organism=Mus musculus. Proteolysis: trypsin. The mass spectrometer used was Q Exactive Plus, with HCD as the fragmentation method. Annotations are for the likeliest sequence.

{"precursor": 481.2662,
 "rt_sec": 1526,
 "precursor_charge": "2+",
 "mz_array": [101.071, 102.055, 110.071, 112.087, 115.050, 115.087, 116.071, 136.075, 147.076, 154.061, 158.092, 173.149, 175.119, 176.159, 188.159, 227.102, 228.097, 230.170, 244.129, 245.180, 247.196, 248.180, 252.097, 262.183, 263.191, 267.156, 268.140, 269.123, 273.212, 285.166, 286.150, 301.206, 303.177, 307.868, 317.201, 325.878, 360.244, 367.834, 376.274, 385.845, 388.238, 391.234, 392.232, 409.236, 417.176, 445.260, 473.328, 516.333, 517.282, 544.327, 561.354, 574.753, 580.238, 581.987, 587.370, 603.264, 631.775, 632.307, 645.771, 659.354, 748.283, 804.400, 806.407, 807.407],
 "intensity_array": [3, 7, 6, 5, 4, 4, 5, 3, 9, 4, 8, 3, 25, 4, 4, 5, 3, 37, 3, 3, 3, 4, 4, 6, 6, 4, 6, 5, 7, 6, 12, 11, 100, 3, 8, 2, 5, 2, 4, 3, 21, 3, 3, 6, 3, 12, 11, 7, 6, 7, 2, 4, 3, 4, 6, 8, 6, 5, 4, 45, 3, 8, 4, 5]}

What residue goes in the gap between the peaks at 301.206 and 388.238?
The gap is 87.032, which matches serine (S), residue mass 87.032.

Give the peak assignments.
175.119 [y1], 303.177 [y2], 301.206 [b1], 388.238 [b2], 445.260 [b3], 544.327 [b4], 659.354 [b5], 158.092 [y1-17], 285.166 [y2-18], 286.150 [y2-17], 273.212 [a1], 360.244 [a2], 516.333 [a4], 244.129 [int(SGV)], 101.071 [immonium Q], 112.087 [immonium R-17], 230.170 [whole tag]

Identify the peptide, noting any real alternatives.
  (tmt)-ASGVDQR, 0.99